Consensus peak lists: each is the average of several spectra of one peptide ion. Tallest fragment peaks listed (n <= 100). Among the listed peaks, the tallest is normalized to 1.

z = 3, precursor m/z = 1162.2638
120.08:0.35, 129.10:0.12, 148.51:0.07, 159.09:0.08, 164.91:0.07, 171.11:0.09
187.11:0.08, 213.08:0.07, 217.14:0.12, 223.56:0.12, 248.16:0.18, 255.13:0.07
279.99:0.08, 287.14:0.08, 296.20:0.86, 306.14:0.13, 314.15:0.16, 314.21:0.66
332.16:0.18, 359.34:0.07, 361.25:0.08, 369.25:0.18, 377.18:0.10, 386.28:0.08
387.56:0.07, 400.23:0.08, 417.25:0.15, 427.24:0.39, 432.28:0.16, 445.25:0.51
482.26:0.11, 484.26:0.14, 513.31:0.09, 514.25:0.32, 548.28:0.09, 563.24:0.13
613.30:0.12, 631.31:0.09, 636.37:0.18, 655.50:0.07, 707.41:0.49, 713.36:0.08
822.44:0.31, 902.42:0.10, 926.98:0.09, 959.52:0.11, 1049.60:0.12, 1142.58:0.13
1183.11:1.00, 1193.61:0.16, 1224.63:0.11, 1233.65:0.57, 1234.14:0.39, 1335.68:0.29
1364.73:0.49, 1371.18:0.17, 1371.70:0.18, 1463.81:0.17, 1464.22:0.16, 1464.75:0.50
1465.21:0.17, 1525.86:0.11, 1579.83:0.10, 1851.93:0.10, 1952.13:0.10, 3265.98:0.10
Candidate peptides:
#1 LSLMLGEAGFTPTSIDTTADVSLDKVDAGFAITK - firm
Modified residues: none | Theoretical neutral mass: 3483.7695 Da | Source protein: Peroxiredoxin OsmC (osmC, P0C0L2) | Protein positions: 64-97
Identified fragments:
1183.11: y_23^2+
296.20: b_3-H2O
314.21: b_3
1233.65: y_24^2+
445.25: b_4
707.41: y_7
1364.73: y_13
1234.14: y_24^2+ iso1
427.24: b_4-H2O
120.08: immonium F
514.25: int(PTSID)
822.44: y_8
1335.68: y_26^2+
248.16: y_2
1371.70: y_27^2+ iso1
636.37: y_6
332.16: int(SLM)
1371.18: y_27^2+
1463.81: y_14
1464.22: y_29^2+
432.28: y_4
314.15: int(SLM-H2O)
417.25: a_4
306.14: int(GFT)
1049.60: y_10
129.10: y_1-H2O
1224.63: y_24-H2O^2+
377.18: int(AGFT)
1851.93: y_18
171.11: int(LG)
187.11: int(VS)
361.25: y_3

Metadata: Taxonomy: Escherichia coli. The technique used to fragment the peptides was HCD.